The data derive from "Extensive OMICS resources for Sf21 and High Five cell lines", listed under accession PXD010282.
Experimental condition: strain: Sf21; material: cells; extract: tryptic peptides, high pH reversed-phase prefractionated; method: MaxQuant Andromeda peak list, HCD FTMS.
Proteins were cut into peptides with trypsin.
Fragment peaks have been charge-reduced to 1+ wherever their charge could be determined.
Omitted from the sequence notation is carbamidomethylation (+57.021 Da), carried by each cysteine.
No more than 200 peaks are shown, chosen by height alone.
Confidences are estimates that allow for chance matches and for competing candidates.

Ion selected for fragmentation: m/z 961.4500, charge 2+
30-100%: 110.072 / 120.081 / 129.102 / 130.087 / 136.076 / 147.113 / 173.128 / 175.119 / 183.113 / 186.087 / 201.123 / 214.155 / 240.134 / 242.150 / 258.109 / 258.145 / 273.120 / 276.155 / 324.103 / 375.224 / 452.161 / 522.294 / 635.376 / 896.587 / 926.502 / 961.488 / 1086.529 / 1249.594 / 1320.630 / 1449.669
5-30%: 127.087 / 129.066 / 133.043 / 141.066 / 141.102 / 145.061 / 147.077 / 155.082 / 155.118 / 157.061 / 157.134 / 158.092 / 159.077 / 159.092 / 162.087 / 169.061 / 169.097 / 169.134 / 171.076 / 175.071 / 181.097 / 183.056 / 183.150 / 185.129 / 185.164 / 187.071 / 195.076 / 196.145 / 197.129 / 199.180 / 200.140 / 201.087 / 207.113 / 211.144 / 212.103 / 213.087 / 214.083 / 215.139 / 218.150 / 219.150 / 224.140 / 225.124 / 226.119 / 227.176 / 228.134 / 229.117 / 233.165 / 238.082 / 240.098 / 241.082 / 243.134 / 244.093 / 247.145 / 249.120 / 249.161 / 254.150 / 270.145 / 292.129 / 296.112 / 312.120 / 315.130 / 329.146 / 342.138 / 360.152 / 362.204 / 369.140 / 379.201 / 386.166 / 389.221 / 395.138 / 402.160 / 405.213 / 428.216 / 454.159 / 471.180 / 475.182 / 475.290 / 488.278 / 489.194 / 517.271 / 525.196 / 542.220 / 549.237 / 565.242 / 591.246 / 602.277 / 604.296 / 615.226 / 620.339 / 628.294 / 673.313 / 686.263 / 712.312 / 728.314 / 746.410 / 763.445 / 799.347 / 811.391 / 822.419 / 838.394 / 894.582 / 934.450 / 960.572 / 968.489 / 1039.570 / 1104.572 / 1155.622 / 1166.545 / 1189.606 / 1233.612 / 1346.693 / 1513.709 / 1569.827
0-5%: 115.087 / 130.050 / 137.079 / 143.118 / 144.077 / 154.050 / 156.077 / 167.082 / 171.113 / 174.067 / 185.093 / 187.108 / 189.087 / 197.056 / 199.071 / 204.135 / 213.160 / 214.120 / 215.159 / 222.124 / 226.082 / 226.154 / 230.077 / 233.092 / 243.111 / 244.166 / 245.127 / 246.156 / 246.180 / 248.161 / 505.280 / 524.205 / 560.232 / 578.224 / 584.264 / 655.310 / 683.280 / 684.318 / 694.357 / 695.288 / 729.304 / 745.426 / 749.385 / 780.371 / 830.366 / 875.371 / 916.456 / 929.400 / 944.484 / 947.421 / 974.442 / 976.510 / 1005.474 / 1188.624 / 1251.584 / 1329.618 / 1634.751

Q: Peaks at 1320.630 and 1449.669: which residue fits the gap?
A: Gap of 129.039 observed, consistent with residue mass 129.043 for glutamate (E).

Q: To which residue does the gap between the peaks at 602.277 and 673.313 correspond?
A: The spacing of 71.036 matches alanine (A), whose residue mass is 71.037.

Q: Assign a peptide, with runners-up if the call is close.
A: LSSGQEAYCYQLFVEK, 99%

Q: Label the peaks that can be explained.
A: 522.29 y4; 1249.59 y9; 1086.53 y8; 258.15 y2-H2O; 129.10 y1-H2O; 136.08 Imm-Y; 147.11 y1; 1320.63 y10; 375.22 y3; 276.16 y2; 120.08 Imm-F; 635.38 y5; 452.16 internal-CYQ; 186.09 internal-GQ; 201.12 b2; 273.12 internal-SGQ; 130.09 y1-NH3; 324.10 internal-YC; 214.16 internal-QL-CO; 926.50 y7; 173.13 a2; 242.15 internal-QL; 183.11 b2-H2O; 258.11 internal-QE; 1449.67 y11; 360.15 internal-SSGQ; 145.06 internal-SG; 270.15 b3-H2O; 315.13 internal-GQE; 565.24 internal-CYQL; 229.12 internal-VE; 292.13 internal-YQ; 175.07 internal-SS; 133.04 Imm-C(cam); 402.16 internal-SGQE; 746.41 y6-NH3; 329.15 internal-QEA; 240.10 internal-QE-H2O; 405.21 internal-YQL; 201.09 internal-EA; 247.15 internal-FV; 386.17 internal-GQEA; 147.08 internal-SS-CO; 395.14 internal-AYC; 219.15 internal-FV-CO; 615.23 internal-YCYQ; 389.22 internal-QLF; 602.28 b6; 673.31 b7; 157.06 internal-SS-H2O; 158.09 internal-GQ-CO; 584.26 b6-H2O; 780.37 y12-H2O^2+; 1634.75 y13; 215.16 internal-QL-CO isotope; 745.43 y6-H2O; 137.08 Imm-Y isotope; 655.31 b7-H2O